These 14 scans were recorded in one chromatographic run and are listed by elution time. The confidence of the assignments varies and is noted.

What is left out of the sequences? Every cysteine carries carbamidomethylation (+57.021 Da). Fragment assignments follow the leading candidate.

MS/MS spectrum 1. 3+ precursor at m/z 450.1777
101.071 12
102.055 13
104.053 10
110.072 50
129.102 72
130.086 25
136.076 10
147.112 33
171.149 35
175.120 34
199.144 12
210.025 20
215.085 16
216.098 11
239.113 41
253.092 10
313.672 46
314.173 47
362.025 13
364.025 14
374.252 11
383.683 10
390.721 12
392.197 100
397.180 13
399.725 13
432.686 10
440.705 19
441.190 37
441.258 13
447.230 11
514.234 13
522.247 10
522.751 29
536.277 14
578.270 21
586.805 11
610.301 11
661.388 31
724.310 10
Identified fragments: 101.071 = immonium Q; 102.055 = immonium E; 104.053 = immonium M; 110.072 = immonium H; 129.102 = y1-H2O+; 130.086 = y1-NH3+; 147.112 = y1+; 216.098 = a2+
Assignment: NEGCNHMQCAK
Posterior probability: 0.55

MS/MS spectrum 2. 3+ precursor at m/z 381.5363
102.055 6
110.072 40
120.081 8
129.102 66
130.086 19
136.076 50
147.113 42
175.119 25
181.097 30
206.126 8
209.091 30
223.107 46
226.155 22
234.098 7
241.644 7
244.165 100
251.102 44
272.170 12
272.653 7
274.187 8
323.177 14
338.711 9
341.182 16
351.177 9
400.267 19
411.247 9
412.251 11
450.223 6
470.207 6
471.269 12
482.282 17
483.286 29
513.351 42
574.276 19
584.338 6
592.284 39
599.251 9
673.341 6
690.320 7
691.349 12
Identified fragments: none made
Assignment: none found

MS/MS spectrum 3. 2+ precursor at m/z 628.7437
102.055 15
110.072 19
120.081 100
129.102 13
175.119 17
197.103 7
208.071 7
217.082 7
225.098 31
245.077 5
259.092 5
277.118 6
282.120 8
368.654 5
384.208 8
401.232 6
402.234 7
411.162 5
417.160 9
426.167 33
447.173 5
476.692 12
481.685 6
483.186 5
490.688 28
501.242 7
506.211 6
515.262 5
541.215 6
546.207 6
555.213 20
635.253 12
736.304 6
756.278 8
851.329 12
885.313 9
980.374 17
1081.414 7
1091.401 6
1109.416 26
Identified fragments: none made
Assignment: unknown

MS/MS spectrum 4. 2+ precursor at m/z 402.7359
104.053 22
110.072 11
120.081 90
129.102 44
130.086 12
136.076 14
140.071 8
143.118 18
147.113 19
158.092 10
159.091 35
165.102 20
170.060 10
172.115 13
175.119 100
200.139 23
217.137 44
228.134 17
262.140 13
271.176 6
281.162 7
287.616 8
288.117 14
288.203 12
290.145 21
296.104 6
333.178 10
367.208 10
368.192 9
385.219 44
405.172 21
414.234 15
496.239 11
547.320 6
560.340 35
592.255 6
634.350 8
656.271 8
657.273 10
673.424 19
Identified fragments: 104.053 = immonium M; 129.102 = y1-H2O+; 130.086 = y1-NH3+; 147.113 = y1+; 217.137 = a2+; 262.140 = y2+; 414.234 = int. GIKD; 560.340 = y5+; 673.424 = y6+
Assignment: MLGIKDK
Posterior probability: 0.60
Lower-ranked matches: MLGDKIK (0.15)

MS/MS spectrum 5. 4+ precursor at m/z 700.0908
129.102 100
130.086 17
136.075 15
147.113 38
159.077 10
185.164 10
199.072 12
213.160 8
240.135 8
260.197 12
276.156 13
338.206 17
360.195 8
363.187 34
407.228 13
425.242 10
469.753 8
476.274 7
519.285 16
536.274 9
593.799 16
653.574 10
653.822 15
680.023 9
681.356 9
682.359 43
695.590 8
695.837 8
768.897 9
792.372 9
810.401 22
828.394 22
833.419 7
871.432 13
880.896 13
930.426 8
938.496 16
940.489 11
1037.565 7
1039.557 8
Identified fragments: none made
Assignment: no reliable match

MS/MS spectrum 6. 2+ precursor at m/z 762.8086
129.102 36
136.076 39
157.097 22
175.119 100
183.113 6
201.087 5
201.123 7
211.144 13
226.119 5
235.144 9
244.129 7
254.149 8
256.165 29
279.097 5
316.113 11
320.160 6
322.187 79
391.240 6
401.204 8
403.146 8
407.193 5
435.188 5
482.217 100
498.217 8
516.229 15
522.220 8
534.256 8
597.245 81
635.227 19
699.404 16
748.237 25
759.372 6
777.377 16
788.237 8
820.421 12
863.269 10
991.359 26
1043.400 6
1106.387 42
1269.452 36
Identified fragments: none made
Assignment: no reliable match

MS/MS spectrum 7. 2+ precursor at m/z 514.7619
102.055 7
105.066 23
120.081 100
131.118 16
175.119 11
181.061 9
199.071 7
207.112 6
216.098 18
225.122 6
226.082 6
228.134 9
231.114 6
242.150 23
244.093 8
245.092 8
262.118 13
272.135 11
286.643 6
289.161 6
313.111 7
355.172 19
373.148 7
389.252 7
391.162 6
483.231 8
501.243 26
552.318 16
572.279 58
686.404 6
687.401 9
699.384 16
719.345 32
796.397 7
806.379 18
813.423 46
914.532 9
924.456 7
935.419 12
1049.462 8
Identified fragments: 120.081 = immonium F; 175.119 = y1+; 199.071 = b2-NH3+; 216.098 = b2+; 313.111 = b3-NH3+; 389.252 = y3+; 552.318 = y4+; 699.384 = y5+; 796.397 = y6-NH3+; 813.423 = y6+; 924.456 = y7-NH3+
Assignment: SQNFYTLR
Posterior probability: 0.95
Matched intensity: 39%

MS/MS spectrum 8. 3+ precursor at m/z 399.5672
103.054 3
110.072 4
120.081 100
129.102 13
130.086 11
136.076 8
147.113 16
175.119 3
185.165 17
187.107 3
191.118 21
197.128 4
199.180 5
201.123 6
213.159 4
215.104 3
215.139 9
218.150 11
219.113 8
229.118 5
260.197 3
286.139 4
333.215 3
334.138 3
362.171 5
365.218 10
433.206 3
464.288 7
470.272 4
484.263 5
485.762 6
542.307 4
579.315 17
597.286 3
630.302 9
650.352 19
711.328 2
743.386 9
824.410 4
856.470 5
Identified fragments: none made
Assignment: no peptide assigned
Seems to contain ions of: FADVFAK, 2+, precursor 399.21. Ions: 147.113 = y1+; 218.150 = y2+; 219.113 = b2+; 334.138 = b3+; 365.218 = y3+; 433.206 = b4+; 464.288 = y4+; 579.315 = y5+; 650.352 = y6+

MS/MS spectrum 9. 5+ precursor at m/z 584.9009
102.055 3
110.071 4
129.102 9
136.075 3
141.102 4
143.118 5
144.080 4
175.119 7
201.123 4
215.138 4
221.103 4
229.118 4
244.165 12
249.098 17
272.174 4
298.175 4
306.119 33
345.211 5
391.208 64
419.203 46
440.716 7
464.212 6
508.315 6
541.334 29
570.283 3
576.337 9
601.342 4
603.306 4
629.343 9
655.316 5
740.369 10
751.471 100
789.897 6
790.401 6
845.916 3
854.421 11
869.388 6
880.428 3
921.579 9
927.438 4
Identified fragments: none made
Assignment: no reliable match

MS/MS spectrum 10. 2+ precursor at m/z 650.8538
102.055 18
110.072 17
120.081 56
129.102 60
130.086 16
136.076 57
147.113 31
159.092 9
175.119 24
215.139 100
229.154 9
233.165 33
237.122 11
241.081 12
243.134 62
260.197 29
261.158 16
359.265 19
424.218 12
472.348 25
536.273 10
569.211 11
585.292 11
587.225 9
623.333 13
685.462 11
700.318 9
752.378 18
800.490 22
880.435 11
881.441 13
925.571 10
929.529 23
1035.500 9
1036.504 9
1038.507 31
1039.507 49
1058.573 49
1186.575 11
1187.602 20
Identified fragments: none made
Assignment: none found

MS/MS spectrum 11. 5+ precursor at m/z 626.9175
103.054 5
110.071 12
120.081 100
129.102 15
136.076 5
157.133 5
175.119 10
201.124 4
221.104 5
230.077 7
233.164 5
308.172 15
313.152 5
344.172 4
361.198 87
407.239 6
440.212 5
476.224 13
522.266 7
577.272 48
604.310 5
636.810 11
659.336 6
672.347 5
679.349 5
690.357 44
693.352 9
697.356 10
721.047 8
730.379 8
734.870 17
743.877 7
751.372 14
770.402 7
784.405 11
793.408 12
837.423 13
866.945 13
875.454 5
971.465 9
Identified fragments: none made
Assignment: no peptide assigned

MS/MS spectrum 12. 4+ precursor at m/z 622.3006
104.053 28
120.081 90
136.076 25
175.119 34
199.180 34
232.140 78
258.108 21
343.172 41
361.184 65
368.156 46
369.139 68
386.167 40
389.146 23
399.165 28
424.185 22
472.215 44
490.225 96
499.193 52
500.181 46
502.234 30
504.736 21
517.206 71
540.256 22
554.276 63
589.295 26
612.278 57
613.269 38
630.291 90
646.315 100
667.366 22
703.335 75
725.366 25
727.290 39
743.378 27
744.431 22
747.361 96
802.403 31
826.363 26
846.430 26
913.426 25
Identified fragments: 104.053 = immonium M; 120.081 = immonium F; 136.076 = immonium Y; 175.119 = y1+; 232.140 = y2+; 343.172 = y3-H2O+; 361.184 = y3+; 472.215 = y8-NH3++; 554.276 = y9++; 589.295 = b9++; 646.315 = y11-H2O++; 743.378 = int. PEWKTT
Assignment: KPTM(ox)YPEWKTTFDAHIYEGR
Posterior probability: 0.45

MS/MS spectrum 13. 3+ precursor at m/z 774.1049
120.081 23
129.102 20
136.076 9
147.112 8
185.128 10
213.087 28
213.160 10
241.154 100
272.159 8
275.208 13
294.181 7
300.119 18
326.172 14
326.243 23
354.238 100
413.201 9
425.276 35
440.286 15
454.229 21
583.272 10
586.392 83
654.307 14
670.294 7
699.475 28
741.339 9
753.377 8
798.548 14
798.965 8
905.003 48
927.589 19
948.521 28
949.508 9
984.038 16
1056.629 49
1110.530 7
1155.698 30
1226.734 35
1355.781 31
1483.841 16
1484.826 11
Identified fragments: none made
Assignment: no reliable match

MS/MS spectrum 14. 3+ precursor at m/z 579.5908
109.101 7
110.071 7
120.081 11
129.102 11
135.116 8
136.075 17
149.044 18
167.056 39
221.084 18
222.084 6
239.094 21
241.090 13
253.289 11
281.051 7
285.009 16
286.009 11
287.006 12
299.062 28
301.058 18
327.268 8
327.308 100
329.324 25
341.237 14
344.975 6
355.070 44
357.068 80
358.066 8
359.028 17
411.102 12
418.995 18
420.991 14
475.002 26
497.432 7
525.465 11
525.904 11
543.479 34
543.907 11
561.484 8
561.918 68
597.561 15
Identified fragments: none made
Assignment: not identified

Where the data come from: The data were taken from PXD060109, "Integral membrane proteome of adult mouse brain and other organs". Derived from Mus musculus. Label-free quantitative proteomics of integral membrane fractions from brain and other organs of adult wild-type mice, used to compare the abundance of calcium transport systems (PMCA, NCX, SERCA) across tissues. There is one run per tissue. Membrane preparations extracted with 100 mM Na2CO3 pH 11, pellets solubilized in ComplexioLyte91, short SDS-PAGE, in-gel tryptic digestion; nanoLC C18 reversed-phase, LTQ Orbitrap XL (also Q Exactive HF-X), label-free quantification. The sample: genotype: wild type; material: kidney; extract: integral membrane fraction (carbonate-extracted); time: adult. Proteins were digested with trypsin.